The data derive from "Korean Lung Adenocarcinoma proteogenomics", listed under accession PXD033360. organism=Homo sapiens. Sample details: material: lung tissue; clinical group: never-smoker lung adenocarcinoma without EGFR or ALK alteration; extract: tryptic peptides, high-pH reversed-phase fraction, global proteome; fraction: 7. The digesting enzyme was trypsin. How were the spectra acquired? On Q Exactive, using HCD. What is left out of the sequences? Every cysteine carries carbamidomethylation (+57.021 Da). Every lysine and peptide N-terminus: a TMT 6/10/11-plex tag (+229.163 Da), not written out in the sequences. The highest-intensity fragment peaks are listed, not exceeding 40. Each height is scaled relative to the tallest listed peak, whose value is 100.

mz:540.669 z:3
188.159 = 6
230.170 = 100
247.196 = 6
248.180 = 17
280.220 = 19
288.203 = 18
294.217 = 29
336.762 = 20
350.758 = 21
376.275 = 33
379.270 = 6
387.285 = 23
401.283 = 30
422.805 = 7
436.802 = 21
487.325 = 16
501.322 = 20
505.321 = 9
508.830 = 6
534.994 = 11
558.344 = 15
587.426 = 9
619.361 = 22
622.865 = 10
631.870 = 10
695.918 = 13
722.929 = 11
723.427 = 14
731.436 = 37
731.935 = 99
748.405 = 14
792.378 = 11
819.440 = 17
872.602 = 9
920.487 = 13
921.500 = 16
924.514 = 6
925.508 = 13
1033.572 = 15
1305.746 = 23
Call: KLTAENEK 0.99
Modifications: only the fixed ones | Molecular formula: C63[13C]12H129N14[15N]3O21 | Monoisotopic mass: 1618.9863 Da | Matched intensity: 50% | Source protein: Serine/threonine-protein kinase MRCK beta (CDC42BPB, Q9Y5S2) | Position in protein: 775-782 | Precursor neutral mass: 1618.985 Da | Order taken from the database: none
Assigned peaks: 376.28 [y1], 505.32 [y2], 619.36 [y3], 748.41 [y4], 819.44 [y5], 920.49 [y6], 1033.57 [y7], 587.43 [b1], 294.22 [b1²⁺], 350.76 [b2²⁺], 401.28 [b3²⁺], 872.60 [b4], 436.80 [b4²⁺], 501.32 [b5²⁺], 558.34 [b6²⁺], 622.87 [b7²⁺], 534.99 [parent-NH3³⁺], 230.17 [cleaved tag]